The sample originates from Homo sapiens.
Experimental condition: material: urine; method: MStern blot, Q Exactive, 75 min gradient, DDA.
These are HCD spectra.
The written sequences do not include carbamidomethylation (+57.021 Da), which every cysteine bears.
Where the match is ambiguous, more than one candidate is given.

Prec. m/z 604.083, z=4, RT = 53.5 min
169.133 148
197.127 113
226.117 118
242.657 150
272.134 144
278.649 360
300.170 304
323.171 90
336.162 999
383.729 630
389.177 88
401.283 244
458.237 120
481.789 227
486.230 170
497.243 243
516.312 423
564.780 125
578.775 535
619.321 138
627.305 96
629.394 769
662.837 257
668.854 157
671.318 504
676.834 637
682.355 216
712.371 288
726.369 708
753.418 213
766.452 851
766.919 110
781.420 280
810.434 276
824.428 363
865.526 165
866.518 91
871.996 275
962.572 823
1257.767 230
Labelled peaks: y3 at 401.283, y4 at 516.312, y5 at 629.394, y6 at 766.452, y6^2 at 383.729, y7 at 865.526, y8 at 962.572, y8^2 at 481.789, y11 at 1257.767, y15^2 at 871.996, b4^2 at 278.649, b5 at 671.318, b5^2 at 336.162, b8^2 at 497.243, b9^2 at 578.775, b10^2 at 627.305, b11^2 at 676.834, b12^2 at 726.369, b14^2 at 824.428, internal PV-CO at 169.133, internal PV at 197.127, internal PQ at 226.117, internal RD at 272.134, internal PPQ at 323.171, internal PQY at 389.177, internal PPQY at 486.230, internal PPQYPV at 682.355
Possible identities:
- DQRRDPPQYPVVPVHLDRII, probability 99%
Modified residues: none | Cleavages seen: 12 of 19 | Protein's organism: Homo sapiens | Precursor neutral mass: 2412.303 Da | Order taken from the database: D1-R4, P6-Q8, R18-I20